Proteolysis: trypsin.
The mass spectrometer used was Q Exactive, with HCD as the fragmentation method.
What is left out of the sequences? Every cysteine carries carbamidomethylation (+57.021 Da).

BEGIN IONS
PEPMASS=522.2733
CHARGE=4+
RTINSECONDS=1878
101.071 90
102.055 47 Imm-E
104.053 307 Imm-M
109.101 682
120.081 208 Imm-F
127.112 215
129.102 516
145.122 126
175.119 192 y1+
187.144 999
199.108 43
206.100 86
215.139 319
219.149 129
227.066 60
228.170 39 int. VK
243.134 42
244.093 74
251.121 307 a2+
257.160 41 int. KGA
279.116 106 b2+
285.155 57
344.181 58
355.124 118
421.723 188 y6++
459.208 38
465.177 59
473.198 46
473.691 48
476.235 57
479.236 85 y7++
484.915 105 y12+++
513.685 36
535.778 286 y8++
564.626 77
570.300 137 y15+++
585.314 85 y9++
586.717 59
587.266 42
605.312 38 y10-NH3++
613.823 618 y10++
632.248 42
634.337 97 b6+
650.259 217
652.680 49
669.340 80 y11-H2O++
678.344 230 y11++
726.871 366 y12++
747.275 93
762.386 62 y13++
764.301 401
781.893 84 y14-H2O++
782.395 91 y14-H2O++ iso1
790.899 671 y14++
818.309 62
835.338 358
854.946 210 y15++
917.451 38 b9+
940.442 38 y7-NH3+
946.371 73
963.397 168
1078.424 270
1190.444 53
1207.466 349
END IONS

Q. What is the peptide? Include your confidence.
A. MFVKGAPEGVIDRCTHIR
Match confidence: high

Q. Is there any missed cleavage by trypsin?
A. The chain stayed uncut after K4 and R13, which makes 2.

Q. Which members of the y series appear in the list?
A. y1, y6, y7, y8, y9, y10, y11, y12, y13, y14 and y15.

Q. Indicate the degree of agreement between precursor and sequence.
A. Error in ppm: +1.4 (calculated m/z 522.2726).